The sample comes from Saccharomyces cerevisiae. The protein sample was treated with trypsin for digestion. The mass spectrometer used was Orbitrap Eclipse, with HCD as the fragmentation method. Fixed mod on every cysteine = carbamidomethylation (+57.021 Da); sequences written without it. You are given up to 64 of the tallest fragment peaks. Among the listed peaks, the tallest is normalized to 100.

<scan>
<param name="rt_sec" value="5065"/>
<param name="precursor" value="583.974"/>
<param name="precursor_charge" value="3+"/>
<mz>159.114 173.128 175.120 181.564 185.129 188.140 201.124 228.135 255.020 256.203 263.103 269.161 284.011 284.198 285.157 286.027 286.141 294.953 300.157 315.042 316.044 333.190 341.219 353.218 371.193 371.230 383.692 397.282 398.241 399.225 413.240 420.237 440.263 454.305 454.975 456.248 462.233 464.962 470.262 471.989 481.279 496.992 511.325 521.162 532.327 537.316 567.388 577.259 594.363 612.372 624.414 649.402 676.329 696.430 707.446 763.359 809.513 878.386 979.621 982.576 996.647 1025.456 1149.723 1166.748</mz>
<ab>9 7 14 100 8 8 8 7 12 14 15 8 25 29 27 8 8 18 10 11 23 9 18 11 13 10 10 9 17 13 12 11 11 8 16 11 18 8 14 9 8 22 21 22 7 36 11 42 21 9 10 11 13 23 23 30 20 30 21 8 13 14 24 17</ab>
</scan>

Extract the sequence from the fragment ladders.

Precursor neutral mass is 1748.900 Da (m/z 583.974, charge state 3+).

y series (read from the C-terminus; start 19.018, water plus a proton):
y1 175.120: +156.102 = R
y3 333.190: +158.070 = perhaps A + S, or G + T (order unknown)
y4 462.233: +129.043 = E
y5 577.259: +115.026 = D
y6 676.329: +99.070 = V
y7 763.359: +87.030 = S
y8 878.386: +115.027 = D
y9 1025.456: +147.070 = F
Difference between MH+ and the last y ion: 724.45 = residues not identified by this step

Take a proton (1.007) as the start and read the b series from the N-terminus:
b2 285.157: +284.150 = perhaps Q + R (order unknown)
b3 398.241: +113.084 = L/I
b4 511.325: +113.084 = L/I
b5 612.372: +101.047 = T

Joining the ladders at b 612.372 and y 1025.456: 113.09 = L/I

The steps fix [284.150 Da]LLTLFDSVDE[158.070 Da]R, where a mass stands for residues that they leave open. Leu and Ile weigh the same, so both are written L.

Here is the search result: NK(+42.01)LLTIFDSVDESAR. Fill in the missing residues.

284.150: NK(+42.01), 284.148 by calculation
158.070: SA, 158.069 by calculation
Whole peptide: calculated 1748.894 Da, measured 1748.900.

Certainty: 0.95
Annotation:
* 175.12 = y1 +R
* 333.19 = y3 +SA
* 462.23 = y4 +E
* 577.26 = y5 +D
* 676.33 = y6 +V
* 763.36 = y7 +S
* 878.39 = y8 +D
* 1025.46 = y9 +F
* 285.16 = b2 +NK(+42.01)
* 398.24 = b3 +L
* 511.33 = b4 +L
* 612.37 = b5 +T
* 594.36 = b5-H2O
* 707.45 = b6-H2O
* 397.28 = int(K(+42.01)LL)